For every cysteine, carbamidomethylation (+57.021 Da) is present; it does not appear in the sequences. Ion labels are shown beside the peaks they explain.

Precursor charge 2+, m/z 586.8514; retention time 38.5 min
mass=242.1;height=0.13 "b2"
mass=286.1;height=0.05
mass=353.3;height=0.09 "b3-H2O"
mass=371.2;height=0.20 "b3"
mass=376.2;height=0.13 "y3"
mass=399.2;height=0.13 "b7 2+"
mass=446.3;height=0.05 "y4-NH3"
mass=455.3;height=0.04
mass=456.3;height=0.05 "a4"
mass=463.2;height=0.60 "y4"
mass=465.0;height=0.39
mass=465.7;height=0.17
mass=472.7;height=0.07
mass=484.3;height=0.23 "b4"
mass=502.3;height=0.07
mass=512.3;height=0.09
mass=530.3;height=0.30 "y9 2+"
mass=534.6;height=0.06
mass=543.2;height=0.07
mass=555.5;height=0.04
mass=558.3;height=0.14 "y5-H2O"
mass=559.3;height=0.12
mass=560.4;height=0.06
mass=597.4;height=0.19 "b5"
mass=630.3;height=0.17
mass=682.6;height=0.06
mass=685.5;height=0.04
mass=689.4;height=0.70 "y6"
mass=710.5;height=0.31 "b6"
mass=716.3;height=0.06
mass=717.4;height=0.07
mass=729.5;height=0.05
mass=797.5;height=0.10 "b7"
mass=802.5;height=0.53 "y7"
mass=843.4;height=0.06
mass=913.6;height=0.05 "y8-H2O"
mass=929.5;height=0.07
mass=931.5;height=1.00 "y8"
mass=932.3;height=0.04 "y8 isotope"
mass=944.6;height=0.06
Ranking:
1) LKELILSSNR	0.99
Mods: none; Calculated monoisotopic mass: 1171.6925 Da; Cleavages seen: 7 of 9; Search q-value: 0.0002; Neutral mass: 1171.688 Da; Residues the ladder does not order: S8-R10

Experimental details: Species listed for the study: Mus musculus and Rattus norvegicus. Experimental condition: material: brain membrane fraction; treatment: affinity purification with anti-NRX1-3; method: Orbitrap Elite, CID top10. Digestion was done with trypsin. MS2 fragmentation method: CID. MS2 resolution: low (0.5 m/z tolerance).